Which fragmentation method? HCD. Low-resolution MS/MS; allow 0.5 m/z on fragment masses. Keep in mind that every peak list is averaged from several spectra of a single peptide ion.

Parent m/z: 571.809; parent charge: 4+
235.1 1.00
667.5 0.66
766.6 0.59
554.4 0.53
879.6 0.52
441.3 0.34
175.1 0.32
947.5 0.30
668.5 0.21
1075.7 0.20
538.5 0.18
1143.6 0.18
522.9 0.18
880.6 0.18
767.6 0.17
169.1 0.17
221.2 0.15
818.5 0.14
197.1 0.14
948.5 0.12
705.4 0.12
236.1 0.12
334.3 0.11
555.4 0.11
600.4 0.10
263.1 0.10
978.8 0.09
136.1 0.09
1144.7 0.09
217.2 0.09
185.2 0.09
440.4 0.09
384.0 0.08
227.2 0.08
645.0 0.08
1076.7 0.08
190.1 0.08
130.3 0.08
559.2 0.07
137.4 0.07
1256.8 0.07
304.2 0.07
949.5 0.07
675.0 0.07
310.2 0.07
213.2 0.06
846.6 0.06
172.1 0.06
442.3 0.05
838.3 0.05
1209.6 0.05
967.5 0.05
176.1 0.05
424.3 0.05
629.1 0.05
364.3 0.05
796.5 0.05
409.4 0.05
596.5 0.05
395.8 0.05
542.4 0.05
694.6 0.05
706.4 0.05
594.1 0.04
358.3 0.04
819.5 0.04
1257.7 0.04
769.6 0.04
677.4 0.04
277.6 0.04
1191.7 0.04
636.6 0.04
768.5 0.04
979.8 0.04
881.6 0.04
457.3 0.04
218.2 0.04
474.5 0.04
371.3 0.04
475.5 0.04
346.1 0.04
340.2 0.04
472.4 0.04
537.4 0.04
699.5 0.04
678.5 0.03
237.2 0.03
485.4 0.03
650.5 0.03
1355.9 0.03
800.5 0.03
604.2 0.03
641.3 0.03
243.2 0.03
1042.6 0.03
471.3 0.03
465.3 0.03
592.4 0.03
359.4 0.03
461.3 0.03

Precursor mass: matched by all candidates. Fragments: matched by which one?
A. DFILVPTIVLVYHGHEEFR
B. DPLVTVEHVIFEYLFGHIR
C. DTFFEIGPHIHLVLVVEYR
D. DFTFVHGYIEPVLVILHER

Choice D (DFTFVHGYIEPVLVILHER). The number of matched b and y ions is 8 for A, 8 for B, 8 for C and 27 for D.

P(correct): 99%
Identified fragments:
m/z 175.1: y1
m/z 304.2: y2
m/z 441.3: y3
m/z 221.2: y3 2+
m/z 554.4: y4
m/z 667.5: y5
m/z 334.3: y5 2+
m/z 766.6: y6
m/z 384.0: y6 2+
m/z 879.6: y7
m/z 978.8: y8
m/z 1075.7: y9
m/z 538.5: y9 2+
m/z 769.6: y13 2+
m/z 263.1: b2
m/z 364.3: b3
m/z 967.5: b8
m/z 1209.6: b10
m/z 424.3: y3-NH3
m/z 537.4: y4-NH3
m/z 1191.7: b10-H2O
m/z 235.1: a2
m/z 136.1: immonium Y
m/z 442.3: y3 isotope
m/z 555.4: y4 isotope
m/z 668.5: y5 isotope
m/z 767.6: y6 isotope
m/z 880.6: y7 isotope
m/z 979.8: y8 isotope
m/z 1076.7: y9 isotope